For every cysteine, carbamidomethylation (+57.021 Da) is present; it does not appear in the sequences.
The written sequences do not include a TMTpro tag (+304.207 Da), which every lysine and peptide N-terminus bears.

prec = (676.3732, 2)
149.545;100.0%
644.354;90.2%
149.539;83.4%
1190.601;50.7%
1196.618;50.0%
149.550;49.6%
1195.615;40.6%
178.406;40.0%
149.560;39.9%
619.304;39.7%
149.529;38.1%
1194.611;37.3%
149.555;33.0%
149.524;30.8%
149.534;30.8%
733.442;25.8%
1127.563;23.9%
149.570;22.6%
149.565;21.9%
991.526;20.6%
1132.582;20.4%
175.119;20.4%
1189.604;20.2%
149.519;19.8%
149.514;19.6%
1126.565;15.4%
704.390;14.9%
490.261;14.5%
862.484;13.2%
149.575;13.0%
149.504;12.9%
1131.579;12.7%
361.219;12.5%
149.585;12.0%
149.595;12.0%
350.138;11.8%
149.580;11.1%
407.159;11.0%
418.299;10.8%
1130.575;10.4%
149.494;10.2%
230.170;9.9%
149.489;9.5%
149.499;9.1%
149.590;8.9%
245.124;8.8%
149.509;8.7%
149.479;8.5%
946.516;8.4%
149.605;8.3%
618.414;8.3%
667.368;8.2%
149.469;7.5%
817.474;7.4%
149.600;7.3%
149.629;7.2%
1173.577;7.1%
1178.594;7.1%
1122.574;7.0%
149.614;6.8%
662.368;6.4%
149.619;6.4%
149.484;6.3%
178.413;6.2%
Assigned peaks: 175.119 is y1 +R, 361.219 is y3 +VS, 490.261 is y4 +E, 619.304 is y5 +E, 618.414 is b3 +SLL, 733.442 is b4 +D, 862.484 is b5 +E, 991.526 is b6 +E, 245.124 is y2-NH3, 667.368 is p-H2O++
Possible identities: {"SLLDEEVSR": "75%"}
Observed mass: 1350.732 Da

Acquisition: The sample was obtained from Homo sapiens. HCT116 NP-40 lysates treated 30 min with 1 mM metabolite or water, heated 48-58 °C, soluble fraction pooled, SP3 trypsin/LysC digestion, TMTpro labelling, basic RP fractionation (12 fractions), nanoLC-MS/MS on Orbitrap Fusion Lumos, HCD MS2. Sample details: strain: HCT116; material: cell lysate; extract: soluble fraction after 48-58 °C heat gradient; multiplexed treatments: water control, O-acetyl-ADP-ribose, ADP-ribose, nicotinamide, NAD, AMP (1 mM each). Digestion protease: trypsin. Setup: Orbitrap Fusion Lumos, HCD.